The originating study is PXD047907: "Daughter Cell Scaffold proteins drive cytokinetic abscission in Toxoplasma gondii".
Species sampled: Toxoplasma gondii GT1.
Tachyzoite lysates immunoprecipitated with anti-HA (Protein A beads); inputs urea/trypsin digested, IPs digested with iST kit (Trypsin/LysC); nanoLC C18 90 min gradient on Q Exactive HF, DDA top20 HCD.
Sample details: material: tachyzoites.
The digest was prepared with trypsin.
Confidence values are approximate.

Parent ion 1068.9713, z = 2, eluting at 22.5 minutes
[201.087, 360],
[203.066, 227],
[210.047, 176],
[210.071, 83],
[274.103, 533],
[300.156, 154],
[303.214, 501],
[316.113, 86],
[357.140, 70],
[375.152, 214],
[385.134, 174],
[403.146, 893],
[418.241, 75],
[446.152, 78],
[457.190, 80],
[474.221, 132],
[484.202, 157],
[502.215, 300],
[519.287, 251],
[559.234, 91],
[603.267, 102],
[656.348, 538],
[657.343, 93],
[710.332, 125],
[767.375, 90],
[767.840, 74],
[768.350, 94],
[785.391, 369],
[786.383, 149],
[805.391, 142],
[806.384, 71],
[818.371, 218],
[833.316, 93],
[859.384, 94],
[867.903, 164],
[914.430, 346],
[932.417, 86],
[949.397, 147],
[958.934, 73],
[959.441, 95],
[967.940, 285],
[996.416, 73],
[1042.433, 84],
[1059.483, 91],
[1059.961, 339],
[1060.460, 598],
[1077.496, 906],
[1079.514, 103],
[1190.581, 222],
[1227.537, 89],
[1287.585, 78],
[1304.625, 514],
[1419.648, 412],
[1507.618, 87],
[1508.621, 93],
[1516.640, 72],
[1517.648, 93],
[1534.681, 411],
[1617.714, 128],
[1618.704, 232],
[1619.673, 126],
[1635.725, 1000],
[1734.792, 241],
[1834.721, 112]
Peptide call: SDAEVTDDNIYEEHTDRK
How sure: secure, 99%
Modifications: none | Calculated monoisotopic mass: 2135.9243 Da | Precursor error: +1.7 ppm | Bonds covered: 15 of 17 | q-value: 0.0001 | Protein: Dense granule protein 7 (GRA7, O00933) | Residues: 107-124 | Organism: Toxoplasma gondii
Explained peaks: 303.214: y2; 418.241: y3; 519.287: y4; 656.348: y5; 785.391: y6; 914.430: y7; 1077.496: y8; 1190.581: y9; 1304.625: y10; 1419.648: y11; 710.332: y11^2; 1534.681: y12; 767.840: y12^2; 1635.725: y13; 818.371: y13^2; 1734.792: y14; 867.903: y14^2; 932.417: y15^2; 967.940: y16^2; 203.066: b2; 274.103: b3; 403.146: b4; 502.215: b5; 603.267: b6; 833.316: b8; 1834.721: b16; 767.375: y6-H2O; 1059.483: y8-H2O; 1287.585: y10-NH3; 1517.648: y12-NH3; 1617.714: y13-H2O; 1618.704: y13-NH3; 859.384: y14-NH3^2; 958.934: y16-H2O^2; 385.134: b4-H2O; 484.202: b5-H2O; 1042.433: b10-H2O; 375.152: a4; 474.221: a5; 1059.961: p-H2O^2; 201.087: internal-AE; 300.156: internal-AEV; 316.113: internal-DAE; 446.152: internal-TDDN; 959.441: y16-H2O^2+i; 1060.460: p-H2O^2+i